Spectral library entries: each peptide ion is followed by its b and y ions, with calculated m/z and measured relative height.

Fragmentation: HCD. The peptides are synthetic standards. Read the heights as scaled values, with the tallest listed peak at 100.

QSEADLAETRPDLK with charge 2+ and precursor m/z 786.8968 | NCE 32
[
147.113 [20] y1,
216.098 [21] b2,
260.197 [62] y2,
345.140 [17] b3,
375.224 [2] y3,
416.178 [6] b4,
465.256 [2] y8²⁺,
472.277 [22] y4,
521.798 [12] y9²⁺,
531.205 [11] b5,
579.312 [7] y10²⁺,
614.830 [8] y11²⁺,
628.378 [12] y5,
644.289 [2] b6,
657.302 [2] b12²⁺,
679.352 [9] y12²⁺,
713.844 [16] b13²⁺,
715.326 [1] b7,
722.868 [10] y13²⁺,
729.425 [55] y6,
858.468 [58] y7,
929.505 [100] y8,
1042.589 [61] y9,
1101.517 [6] b10,
1157.616 [49] y10,
1228.653 [41] y11,
1313.597 [19] b12,
1357.696 [27] y12,
1426.681 [5] b13,
1444.728 [13] y13
]

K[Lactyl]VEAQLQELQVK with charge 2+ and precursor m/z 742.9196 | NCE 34
[
147.113 [13] y1,
246.181 [16] y2,
300.192 [55] b2,
374.240 [19] y3,
429.234 [44] b3,
487.324 [30] y4,
499.761 [2] b8²⁺,
500.271 [8] b4,
616.366 [22] y5,
628.330 [8] b5,
741.414 [2] b6,
744.425 [22] y6,
857.509 [38] y7,
869.473 [2] b7,
985.568 [21] y8,
998.515 [5] b8,
1056.605 [40] y9,
1185.647 [100] y10,
1284.716 [15] y11
]

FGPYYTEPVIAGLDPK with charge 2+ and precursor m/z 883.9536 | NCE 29
[
147.113 [4] y1,
205.097 [3] b2,
244.166 [74] y2,
302.150 [15] b3,
359.193 [8] y3,
465.213 [12] b4,
472.277 [3] y4,
529.298 [19] y5,
628.277 [12] b5,
713.419 [12] y7,
729.324 [3] b6,
781.909 [19] y14²⁺,
810.419 [4] y15²⁺,
812.488 [3] y8,
858.367 [7] b7,
909.540 [100] y9,
1038.583 [32] y10,
1054.488 [2] b9,
1139.631 [75] y11,
1167.572 [3] b10,
1302.694 [42] y12,
1465.757 [10] y13,
1523.742 [2] b14
]

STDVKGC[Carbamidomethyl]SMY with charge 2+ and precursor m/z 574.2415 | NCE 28
[
182.081 [100] y1,
189.087 [29] b2,
304.114 [19] b3,
313.122 [16] y2,
374.668 [2] b7²⁺,
403.182 [11] b4,
418.184 [7] b8²⁺,
530.726 [1] y9²⁺,
531.277 [2] b5,
588.299 [2] b6,
617.206 [1] y5,
745.301 [14] y6,
748.329 [7] b7,
835.361 [34] b8,
844.369 [8] y7,
959.396 [28] y8,
966.402 [21] b9
]

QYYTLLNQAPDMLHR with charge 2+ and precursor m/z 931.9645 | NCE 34
[
175.119 [42] y1,
292.129 [27] b2,
312.178 [19] y2,
425.262 [7] y3,
455.193 [22] b3,
541.264 [5] y9²⁺,
556.240 [14] b4,
556.302 [54] y4,
671.329 [7] y5,
768.382 [73] y6,
839.419 [55] y7,
967.478 [35] y8,
1081.521 [100] y9,
1194.605 [80] y10,
1307.689 [30] y11,
1408.737 [34] y12,
1571.800 [18] y13
]

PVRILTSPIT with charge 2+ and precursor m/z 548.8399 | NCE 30
[
120.066 [24] y1,
197.128 [2] b2,
233.150 [2] y2,
290.202 [1] b5²⁺,
330.202 [24] y3,
340.726 [4] b6²⁺,
353.230 [4] b3,
384.242 [27] b7²⁺,
417.234 [5] y4,
432.769 [65] b8²⁺,
466.314 [2] b4,
489.311 [9] b9²⁺,
579.398 [9] b5,
680.445 [13] b6,
767.477 [100] b7,
900.551 [3] y8,
977.614 [22] b9
]

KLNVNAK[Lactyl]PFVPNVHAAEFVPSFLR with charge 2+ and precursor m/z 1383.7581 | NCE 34
[
175.119 [20] y1,
619.356 [41] y5,
718.425 [14] y6,
792.420 [13] y14²⁺,
865.493 [22] y7,
964.015 [7] y17²⁺,
994.536 [12] y8,
1065.573 [17] y9,
1136.610 [25] y10,
1273.669 [22] y11,
1583.833 [100] y14,
1682.901 [6] y15,
1927.022 [59] y17
]

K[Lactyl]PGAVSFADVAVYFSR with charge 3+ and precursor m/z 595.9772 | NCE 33
[
175.119 [25] y1,
262.151 [3] y2,
478.745 [10] y8²⁺,
514.264 [7] y9²⁺,
587.798 [31] y10²⁺,
631.314 [100] y11²⁺,
716.367 [5] y13²⁺,
742.388 [3] y6,
945.468 [4] b9,
956.484 [6] y8,
1115.573 [11] b11,
1174.589 [30] y10,
1261.621 [82] y11
]